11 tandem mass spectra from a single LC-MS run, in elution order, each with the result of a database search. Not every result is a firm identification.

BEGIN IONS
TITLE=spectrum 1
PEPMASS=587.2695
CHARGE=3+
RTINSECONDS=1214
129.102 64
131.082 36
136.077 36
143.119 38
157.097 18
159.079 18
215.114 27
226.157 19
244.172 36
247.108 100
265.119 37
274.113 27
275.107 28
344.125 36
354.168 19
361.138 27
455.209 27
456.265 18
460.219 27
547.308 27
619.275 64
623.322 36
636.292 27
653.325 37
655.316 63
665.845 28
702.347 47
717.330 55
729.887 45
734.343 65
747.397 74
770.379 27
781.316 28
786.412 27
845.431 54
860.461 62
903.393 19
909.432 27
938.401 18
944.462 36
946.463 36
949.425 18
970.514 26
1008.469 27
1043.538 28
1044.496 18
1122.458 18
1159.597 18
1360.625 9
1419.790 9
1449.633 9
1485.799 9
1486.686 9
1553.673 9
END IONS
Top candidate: EYSASDVVKM[Oxidation]DM[Oxidation]QPK
Confidence: fairly confident
Annotation: 781.316 y(6), 909.432 y(7), 455.209 y(7)++, 1008.469 y(8), 655.316 y(11)++, 734.343 y(13)++, 129.102 y(1)-H2O, 702.347 y(13)-CH4SO++, 275.107 b(2)-H2O, 265.119 a(2), 136.077 Y immonium

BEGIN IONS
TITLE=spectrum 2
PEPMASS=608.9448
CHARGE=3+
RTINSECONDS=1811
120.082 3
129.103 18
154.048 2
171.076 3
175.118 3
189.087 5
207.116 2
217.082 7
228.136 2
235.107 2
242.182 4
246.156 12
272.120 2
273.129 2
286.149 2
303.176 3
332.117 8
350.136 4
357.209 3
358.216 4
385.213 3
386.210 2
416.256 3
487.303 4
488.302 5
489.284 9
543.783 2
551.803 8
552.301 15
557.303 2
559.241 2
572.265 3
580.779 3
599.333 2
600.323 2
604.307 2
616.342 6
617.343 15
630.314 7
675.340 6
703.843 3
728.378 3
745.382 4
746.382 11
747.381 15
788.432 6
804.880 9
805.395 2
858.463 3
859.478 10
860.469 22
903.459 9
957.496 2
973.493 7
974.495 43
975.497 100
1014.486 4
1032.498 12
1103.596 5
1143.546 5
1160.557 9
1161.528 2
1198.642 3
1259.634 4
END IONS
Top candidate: SEDSFVQEDLADKDAR
Confidence: confident
Annotation: 175.118 y(1), 246.156 y(2), 489.284 y(4), 604.307 y(5), 675.340 y(6), 788.432 y(7), 903.459 y(8), 1032.498 y(9), 1160.557 y(10), 580.779 y(10)++, 1259.634 y(11), 630.314 y(11)++, 703.843 y(12)++, 804.880 y(14)++, 217.082 b(2), 386.210 y(7)-NH3++, 1014.486 y(9)-H2O, 1143.546 y(10)-NH3, 572.265 y(10)-NH3++, 189.087 a(2), 350.136 internal DSF, 120.082 F immonium
Looks chimeric with: IKDLEEALQR, charge 2, m/z 607.84; its peaks: 303.176 y(2), 487.303 y(4), 616.342 y(5), 745.382 y(6), 973.493 y(8)

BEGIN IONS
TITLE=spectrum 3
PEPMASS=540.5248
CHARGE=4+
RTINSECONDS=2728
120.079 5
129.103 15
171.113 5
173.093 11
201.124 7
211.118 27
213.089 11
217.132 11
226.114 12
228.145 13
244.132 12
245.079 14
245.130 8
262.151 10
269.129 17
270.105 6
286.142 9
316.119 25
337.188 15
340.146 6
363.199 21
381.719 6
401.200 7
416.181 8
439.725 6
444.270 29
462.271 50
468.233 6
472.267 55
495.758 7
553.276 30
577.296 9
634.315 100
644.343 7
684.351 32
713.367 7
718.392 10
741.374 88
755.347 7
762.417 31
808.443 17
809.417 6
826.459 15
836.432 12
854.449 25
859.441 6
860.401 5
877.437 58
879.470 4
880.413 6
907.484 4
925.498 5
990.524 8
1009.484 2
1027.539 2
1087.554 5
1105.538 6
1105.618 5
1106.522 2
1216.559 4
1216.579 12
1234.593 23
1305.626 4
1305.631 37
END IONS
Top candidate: ARPFPDGLAEDIDKGDVTSR
Confidence: confident
Annotation: 262.151 y(2), 363.199 y(3), 462.271 y(4), 577.296 y(5), 634.315 y(6), 762.417 y(7), 877.437 y(8), 990.524 y(9), 495.758 y(9)++, 1105.538 y(10), 553.276 y(10)++, 1234.593 y(11), 1305.626 y(12), 228.145 b(2), 472.267 b(4), 684.351 b(6), 741.374 b(7), 854.449 b(8), 925.498 b(9), 859.441 y(8)-H2O, 860.401 y(8)-NH3, 1087.554 y(10)-H2O, 1216.579 y(11)-H2O, 211.118 b(2)-NH3, 836.432 b(8)-H2O, 907.484 b(9)-H2O, 444.270 a(4), 826.459 a(8), 171.113 internal GL, 201.124 internal VT, 217.132 internal PF-CO, 245.130 internal PF, 286.142 internal DGL, 120.079 F immonium

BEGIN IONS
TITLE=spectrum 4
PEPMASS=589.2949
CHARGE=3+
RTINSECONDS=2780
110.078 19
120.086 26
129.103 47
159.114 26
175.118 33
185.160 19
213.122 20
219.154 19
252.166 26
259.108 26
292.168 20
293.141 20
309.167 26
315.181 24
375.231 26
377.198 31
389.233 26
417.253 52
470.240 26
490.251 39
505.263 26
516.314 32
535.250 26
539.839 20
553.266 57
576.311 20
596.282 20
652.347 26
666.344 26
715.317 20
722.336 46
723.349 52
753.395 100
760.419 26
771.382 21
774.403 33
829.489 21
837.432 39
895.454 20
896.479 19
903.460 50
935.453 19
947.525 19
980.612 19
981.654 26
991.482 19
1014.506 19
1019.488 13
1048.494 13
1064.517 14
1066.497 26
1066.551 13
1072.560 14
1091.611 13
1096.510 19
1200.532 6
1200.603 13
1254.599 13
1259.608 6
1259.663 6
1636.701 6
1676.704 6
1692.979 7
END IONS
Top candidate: NNQIVTEDVSLSQYR
Confidence: fairly confident
Annotation: 175.118 y(1), 553.266 y(4), 666.344 y(5), 753.395 y(6), 377.198 y(6)++, 1096.510 y(9), 470.240 b(4), 535.250 y(4)-H2O, 652.347 b(6)-H2O

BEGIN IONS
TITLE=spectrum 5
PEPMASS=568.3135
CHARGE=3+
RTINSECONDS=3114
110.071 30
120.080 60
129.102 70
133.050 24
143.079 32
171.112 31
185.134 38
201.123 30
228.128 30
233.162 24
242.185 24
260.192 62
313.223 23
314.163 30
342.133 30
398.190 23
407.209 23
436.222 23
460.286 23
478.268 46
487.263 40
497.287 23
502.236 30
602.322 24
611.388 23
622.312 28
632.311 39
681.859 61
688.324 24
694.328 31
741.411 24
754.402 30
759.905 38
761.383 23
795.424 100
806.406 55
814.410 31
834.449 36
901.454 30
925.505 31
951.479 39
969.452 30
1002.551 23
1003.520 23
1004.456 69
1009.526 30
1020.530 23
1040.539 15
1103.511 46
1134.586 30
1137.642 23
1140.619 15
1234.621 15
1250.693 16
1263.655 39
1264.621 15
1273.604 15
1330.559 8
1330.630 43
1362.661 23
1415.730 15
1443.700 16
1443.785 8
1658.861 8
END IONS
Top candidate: LGGLVENNERVFDLK
Confidence: fairly confident
Annotation: 260.192 y(2), 1020.530 y(8), 1134.586 y(9), 1263.655 y(10), 632.311 y(10)++, 681.859 y(11)++, 795.424 y(14)++, 171.112 b(2), 1443.700 b(13), 129.102 y(1)-H2O, 242.185 y(2)-H2O, 1002.551 y(8)-H2O, 1003.520 y(8)-NH3, 120.080 F immonium

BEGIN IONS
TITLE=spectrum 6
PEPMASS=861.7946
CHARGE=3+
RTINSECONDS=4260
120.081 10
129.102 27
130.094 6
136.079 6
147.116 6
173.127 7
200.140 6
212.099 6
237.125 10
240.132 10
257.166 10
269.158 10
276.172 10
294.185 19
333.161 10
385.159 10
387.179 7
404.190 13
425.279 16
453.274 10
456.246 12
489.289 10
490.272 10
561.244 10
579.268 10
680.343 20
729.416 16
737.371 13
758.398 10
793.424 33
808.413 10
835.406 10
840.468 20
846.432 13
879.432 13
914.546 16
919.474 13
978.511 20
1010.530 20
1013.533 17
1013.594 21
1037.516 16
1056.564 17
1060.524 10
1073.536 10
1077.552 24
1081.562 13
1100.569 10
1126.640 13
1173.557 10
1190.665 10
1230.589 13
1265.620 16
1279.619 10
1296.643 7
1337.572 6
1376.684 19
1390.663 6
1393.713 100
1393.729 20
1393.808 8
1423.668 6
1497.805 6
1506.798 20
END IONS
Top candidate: KGM[Oxidation]ALYIQGVIPTNAGRFEINFK
Confidence: fairly confident
Annotation: 294.185 y(2), 1010.530 y(8), 1081.562 y(9), 1393.729 y(12), 1506.798 y(13), 333.161 b(3), 404.190 b(4), 680.343 b(6), 793.424 b(7), 978.511 b(9), 1190.665 b(11), 129.102 y(1)-H2O, 276.172 y(2)-H2O, 1279.619 y(11)-NH3, 1376.684 y(12)-NH3, 269.158 b(3)-CH4SO, 840.468 parent-CH4SO+++, 120.081 F immonium

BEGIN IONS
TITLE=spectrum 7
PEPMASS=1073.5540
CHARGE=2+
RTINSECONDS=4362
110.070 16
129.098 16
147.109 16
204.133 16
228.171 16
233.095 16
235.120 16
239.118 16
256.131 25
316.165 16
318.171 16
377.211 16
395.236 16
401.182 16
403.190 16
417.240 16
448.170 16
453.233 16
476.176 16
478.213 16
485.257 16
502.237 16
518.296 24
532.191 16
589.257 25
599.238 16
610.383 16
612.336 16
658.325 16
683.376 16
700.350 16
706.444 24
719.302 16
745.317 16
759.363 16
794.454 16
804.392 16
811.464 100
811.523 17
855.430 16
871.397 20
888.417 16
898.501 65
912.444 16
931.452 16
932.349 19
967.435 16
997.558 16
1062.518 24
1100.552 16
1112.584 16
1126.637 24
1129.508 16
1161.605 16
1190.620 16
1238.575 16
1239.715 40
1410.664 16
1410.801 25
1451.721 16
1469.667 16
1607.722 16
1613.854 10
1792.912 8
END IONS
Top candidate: VSSLDSFGNLEVSPPVTVNGK
Confidence: fairly confident
Annotation: 204.133 y(2), 417.240 y(4), 518.296 y(5), 811.464 y(8), 898.501 y(9), 997.558 y(10), 1239.715 y(12), 794.454 y(8)-NH3, 256.131 b(3)-H2O

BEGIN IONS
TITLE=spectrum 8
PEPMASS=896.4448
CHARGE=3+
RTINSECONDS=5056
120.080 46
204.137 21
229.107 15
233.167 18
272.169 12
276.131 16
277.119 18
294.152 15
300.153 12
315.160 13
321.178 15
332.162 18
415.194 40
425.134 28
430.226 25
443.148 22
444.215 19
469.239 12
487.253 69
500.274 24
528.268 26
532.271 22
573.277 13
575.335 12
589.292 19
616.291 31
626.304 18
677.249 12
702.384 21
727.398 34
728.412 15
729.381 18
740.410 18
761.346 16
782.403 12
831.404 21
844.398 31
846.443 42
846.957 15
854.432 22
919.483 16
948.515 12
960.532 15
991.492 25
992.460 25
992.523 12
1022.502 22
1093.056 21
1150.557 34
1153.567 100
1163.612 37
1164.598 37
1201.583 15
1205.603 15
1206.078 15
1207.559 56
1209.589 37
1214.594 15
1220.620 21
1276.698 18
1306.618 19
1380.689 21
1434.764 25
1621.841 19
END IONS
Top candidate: LFQDDTFEASVSALGFKELGPNSSK
Confidence: fairly confident
Annotation: 321.178 y(3), 532.271 y(5), 589.292 y(6), 702.384 y(7), 831.404 y(8), 1163.612 y(11), 1276.698 y(12), 1434.764 y(14), 846.443 y(17)++, 233.167 a(2), 120.080 F immonium

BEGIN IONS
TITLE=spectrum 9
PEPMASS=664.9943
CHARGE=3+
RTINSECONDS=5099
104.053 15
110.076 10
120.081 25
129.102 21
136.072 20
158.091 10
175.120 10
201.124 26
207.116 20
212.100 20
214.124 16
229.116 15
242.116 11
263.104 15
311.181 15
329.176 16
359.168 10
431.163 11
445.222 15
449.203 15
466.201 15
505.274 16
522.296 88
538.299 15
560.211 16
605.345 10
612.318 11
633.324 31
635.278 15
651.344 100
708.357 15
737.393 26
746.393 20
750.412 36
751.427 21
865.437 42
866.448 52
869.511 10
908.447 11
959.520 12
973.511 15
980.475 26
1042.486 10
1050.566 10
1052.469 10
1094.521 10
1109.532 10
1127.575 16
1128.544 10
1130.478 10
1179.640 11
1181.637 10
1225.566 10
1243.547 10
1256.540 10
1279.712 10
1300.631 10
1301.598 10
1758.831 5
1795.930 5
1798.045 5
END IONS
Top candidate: LKGFGYAEFDDVESFLR
Confidence: confident
Annotation: 175.120 y(1), 522.296 y(4), 651.344 y(5), 750.412 y(6), 865.437 y(7), 980.475 y(8), 737.393 b(7), 866.448 b(8), 1128.544 b(10), 1243.547 b(11), 158.091 y(1)-NH3, 505.274 y(4)-NH3, 633.324 y(5)-H2O, 1109.532 y(9)-H2O, 1225.566 b(11)-H2O, 201.124 internal VE-CO, 229.116 internal VE, 263.104 internal FD, 120.081 F immonium

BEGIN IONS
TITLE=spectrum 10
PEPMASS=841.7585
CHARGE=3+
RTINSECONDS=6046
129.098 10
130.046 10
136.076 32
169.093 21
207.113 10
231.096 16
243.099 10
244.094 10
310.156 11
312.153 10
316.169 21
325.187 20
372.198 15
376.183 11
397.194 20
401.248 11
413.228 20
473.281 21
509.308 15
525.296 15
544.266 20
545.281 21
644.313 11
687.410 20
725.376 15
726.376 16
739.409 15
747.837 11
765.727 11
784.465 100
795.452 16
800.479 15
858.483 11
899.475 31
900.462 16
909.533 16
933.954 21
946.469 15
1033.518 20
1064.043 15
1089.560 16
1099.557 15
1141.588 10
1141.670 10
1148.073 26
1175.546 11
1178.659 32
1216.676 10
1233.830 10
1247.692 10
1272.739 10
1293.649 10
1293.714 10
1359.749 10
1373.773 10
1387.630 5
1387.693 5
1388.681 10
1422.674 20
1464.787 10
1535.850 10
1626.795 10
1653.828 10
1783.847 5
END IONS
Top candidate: [Acetyl]-SVPAFIDVTEEDQASELRAYLK
Confidence: fairly confident
Annotation: 1178.659 y(10), 933.954 y(16)++, 1064.043 y(18)++, 1099.557 y(19)++, 1148.073 y(20)++, 765.727 y(20)+++, 544.266 b(5), 136.076 Y immonium

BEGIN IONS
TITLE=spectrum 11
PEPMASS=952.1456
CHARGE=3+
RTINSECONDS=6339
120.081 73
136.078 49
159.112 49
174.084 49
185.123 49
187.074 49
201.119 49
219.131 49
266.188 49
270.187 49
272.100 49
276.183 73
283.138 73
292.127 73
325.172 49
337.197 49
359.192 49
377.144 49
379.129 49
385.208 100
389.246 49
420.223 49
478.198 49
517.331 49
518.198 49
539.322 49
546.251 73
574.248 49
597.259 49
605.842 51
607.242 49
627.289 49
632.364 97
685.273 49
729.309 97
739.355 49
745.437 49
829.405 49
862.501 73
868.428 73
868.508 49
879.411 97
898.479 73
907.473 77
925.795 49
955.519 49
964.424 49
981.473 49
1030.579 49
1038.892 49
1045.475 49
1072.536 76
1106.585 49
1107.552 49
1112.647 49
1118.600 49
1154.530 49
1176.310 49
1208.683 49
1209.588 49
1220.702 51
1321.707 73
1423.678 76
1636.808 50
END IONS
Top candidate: VNSVEDYQAIVDAEWNILYDKLEK
Confidence: tentative
Annotation: 517.331 y(4), 632.364 y(5), 1321.707 y(10), 1636.808 y(13), 868.428 y(14)++, 1118.600 y(9)-NH3, 283.138 b(3)-H2O, 136.078 Y immonium

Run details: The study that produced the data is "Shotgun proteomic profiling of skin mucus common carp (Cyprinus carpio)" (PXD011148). The sample under study is from Cyprinus carpio. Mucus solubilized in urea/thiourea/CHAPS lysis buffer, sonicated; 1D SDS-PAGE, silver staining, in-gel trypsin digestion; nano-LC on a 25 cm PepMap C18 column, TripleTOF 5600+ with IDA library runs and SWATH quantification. The sample: material: skin mucus; treatment: Ichthyophthirius multifiliis exposure by cohabitation; time: 1 day post-exposure; group: exposed 1 day. Digest: trypsin. The peptides were measured on TripleTOF 5600.